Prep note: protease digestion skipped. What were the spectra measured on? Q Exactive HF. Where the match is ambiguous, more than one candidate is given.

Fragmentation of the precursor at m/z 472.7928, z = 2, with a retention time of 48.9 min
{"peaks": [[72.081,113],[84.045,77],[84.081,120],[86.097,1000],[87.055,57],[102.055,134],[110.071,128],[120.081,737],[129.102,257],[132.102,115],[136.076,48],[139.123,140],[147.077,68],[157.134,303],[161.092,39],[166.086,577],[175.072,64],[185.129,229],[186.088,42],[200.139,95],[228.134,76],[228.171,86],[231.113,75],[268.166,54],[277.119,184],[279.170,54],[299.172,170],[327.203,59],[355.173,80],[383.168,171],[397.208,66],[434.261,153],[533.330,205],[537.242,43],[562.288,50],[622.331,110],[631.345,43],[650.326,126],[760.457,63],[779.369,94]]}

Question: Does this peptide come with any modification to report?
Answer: No.

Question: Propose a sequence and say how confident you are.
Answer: IANIVKSSL (99%)

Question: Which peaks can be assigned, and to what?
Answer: Imm-V (72.081); Imm-K-NH3 (84.081); Imm-L/I (86.097); Imm-N (87.055); y1 (132.102); a2 (157.134); b2 (185.129); b3 (299.172); internal NIV (327.203); y4 (434.261); y5 (533.330); y7 (760.457)

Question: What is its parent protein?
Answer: T-complex protein 1 subunit alpha (TCP1, P17987, Homo sapiens), residues 28 to 36.

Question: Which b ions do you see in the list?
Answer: b2 and b3.

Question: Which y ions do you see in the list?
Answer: y1, y4, y5 and y7.

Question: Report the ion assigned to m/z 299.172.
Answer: It is b3 at m/z 299.172: the first 3 residues (IAN), charge 1+.